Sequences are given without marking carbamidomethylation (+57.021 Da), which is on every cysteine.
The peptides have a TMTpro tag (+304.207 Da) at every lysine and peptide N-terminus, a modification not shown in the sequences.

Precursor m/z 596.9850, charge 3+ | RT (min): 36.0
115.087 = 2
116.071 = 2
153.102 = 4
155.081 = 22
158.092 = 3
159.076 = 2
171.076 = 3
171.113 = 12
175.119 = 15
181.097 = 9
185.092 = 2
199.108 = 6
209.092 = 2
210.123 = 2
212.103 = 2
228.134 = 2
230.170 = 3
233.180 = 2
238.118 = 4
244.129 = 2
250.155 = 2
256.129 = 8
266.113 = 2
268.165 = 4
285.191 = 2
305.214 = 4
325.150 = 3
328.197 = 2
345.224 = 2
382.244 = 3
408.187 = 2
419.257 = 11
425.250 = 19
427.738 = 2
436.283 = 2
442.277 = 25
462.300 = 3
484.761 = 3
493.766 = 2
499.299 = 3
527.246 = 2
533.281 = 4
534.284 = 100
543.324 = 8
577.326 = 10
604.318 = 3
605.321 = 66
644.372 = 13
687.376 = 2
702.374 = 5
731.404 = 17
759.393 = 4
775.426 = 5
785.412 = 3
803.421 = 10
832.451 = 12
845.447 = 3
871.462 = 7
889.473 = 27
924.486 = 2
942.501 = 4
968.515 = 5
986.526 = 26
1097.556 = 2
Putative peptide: NDAPTPGTSTTPGLR (very high, 99%)
Modifications: only the fixed ones
Calculated monoisotopic mass: 1787.9338 Da
Share of listed intensity explained: 86%
Cleavages seen: 13 of 14
Protein: Transducin-like enhancer protein 3 (TLE3, Q04726)
Position in protein: 324-338
Observed mass: 1787.933 Da
Fragment ions: int PG (155.081), y1-NH3 (158.092), int GT (159.076), int GL (171.113), y1 (175.119), int PT-H2O (181.097), int PT (199.108), int TPG-H2O (238.118), int TPG (256.129), int PGL (268.165), cleaved tag (305.214), y3-NH3 (328.197), y3 (345.224), b1 (419.257), y4-NH3 (425.250), y4 (442.277), y10-H2O(2+) (484.761), y10(2+) (493.766), b2 (534.284), y5 (543.324), a3 (577.326), b3 (605.321), y6 (644.372), b4 (702.374), y7 (731.404), a5 (775.426), b5-H2O (785.412), b5 (803.421), y8 (832.451), y9-H2O (871.462), y9 (889.473), y10-H2O (968.515), y10 (986.526)

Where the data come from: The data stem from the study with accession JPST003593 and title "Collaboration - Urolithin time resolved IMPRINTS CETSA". The sample is from Homo sapiens. Recorded for this sample: strain: HEK293; material: cells; fraction: 2. Proteolysis: trypsin. The mass spectrometer used was Q Exactive, with HCD as the fragmentation method.